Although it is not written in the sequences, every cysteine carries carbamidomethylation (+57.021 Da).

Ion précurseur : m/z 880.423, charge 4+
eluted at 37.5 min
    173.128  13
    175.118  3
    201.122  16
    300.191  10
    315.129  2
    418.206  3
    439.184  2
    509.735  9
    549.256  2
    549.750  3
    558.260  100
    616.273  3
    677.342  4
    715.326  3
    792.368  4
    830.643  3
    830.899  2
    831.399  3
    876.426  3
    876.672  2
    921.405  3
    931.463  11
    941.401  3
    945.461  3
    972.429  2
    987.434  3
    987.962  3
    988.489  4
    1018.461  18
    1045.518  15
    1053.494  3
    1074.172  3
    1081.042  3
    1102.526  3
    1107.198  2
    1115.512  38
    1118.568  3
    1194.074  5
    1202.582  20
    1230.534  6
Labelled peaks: y1 (175.118), y3 (418.206), y5 (677.342), y6 (792.368), y7 (921.405), y8 (1018.461), y8++ (509.735), y9 (1115.512), y9++ (558.260), y10 (1230.534), y12++ (715.326), y17++ (987.434), b2 (201.122), b3 (300.191), b17++ (931.463), b19++ (1045.518), b20++ (1081.042), b22++ (1202.582), y9-H2O++ (549.256), y9-NH3++ (549.750), b22-NH3++ (1194.074), a2 (173.128), internal GQE (315.129), internal DPPE (439.184)
Rank 1: SIVYGVKQKDGQELSNDLDAQDPPEDMKQDR (high, 90%)
PTMs: none; Bond coverage: 14 of 30; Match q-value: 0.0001; Source protein: Shiftless antiviral inhibitor of ribosomal frameshifting protein (SHFL, Q9NUL5); Position in protein: 45-75; Protein's organism: Homo sapiens; Measured neutral mass: 3517.663 Da; Order not fixed by the main ion series: S1-I2, Y4-L14, S15-D17, L18-D19, M27-K28, Q29-D30

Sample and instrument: Organism: Homo sapiens. Conditions of this sample: strain: HAP1; material: cells; genotype: ADO knockout, transfected with JUNB-FLAG plasmid; health: chronic myelogenous leukemia derived cell line; treatment: non-targeting control siRNA; dose: 25 nM siRNA; medium: IMDM; extract: JUNB-FLAG immunoprecipitation (Flag-Trap), Arg-C digest. Mass spectrometer: Orbitrap Eclipse. Fragmentation method: HCD.